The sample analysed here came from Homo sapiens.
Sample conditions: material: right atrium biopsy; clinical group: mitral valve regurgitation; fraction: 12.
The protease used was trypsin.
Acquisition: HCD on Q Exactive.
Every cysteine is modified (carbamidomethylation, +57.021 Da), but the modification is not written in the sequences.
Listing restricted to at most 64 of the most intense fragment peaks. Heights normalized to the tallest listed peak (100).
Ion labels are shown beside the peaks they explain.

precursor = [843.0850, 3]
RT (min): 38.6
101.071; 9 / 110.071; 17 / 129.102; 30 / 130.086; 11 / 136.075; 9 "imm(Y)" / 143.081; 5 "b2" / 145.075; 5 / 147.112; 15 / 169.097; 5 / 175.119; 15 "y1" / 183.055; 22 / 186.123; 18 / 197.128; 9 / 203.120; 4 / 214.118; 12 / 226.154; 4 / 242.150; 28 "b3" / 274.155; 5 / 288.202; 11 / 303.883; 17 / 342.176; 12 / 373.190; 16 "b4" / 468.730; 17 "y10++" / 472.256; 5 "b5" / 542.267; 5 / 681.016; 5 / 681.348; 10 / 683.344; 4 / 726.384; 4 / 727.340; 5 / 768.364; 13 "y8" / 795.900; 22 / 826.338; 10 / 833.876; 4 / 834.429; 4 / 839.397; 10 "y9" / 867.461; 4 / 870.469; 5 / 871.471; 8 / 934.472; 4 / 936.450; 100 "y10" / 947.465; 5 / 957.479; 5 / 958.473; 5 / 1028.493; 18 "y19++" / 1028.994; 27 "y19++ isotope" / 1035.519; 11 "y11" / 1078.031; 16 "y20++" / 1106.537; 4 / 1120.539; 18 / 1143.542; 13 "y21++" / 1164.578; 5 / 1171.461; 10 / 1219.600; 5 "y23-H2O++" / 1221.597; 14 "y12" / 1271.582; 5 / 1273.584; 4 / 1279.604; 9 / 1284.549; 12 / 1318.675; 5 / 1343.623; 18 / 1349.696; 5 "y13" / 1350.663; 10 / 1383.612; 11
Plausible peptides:
  AAVMVYDDANKKWVPAGGSTGFSR (confidence 0.90)
Mods: none | Elemental formula: C112H171N31O34S | Calculated monoisotopic mass: 2526.2325 Da | Matched intensity: 43% | Bond coverage: 11 of 23 | From protein: Protein enabled homolog (ENAH, Q8N8S7) | Protein positions: 11-34